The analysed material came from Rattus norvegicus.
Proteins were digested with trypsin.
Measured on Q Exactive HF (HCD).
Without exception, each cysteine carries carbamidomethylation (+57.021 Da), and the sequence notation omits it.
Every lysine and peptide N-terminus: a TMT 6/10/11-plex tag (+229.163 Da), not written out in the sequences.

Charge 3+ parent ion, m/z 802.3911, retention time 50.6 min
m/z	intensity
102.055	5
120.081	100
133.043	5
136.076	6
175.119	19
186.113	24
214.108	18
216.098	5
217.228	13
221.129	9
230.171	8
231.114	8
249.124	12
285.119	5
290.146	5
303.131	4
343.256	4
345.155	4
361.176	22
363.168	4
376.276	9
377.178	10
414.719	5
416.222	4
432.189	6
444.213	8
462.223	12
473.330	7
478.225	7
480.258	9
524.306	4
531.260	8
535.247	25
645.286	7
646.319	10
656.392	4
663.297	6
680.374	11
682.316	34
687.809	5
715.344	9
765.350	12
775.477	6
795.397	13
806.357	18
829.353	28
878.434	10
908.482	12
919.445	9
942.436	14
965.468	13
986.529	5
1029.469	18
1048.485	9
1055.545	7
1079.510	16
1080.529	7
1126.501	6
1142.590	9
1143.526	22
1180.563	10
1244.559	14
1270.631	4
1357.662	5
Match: AESECLESGASFLDSLGFTR
Confidence: 99%
Chemical formula: C100[13C]4H162N25[15N]O37S
Theoretical neutral mass: 2404.1419 Da
Precursor error: +4.0 ppm
Source protein: Rho GTPase activating protein 32 (Arhgap32, A0ABK0LN08)
Position in protein: 832-851
Organism: Rattus norvegicus
Order not shown by the fragments: A1-E4, G9-A10, S15-L16, G17-T19
Labelled peaks:
* 102.055 = immonium E
* 120.081 = immonium F
* 133.043 = immonium C(cam)
* 175.119 = y1
* 216.098 = internal SGA
* 230.171 = tag ion
* 303.131 = internal SGAS
* 363.168 = internal GASF
* 480.258 = y4
* 646.319 = b4
* 680.374 = y6
* 795.397 = y7
* 806.357 = b5
* 908.482 = y8
* 919.445 = b6
* 1048.485 = b7
* 1055.545 = y9
* 1142.590 = y10
* 1270.631 = y12
* 1357.662 = y13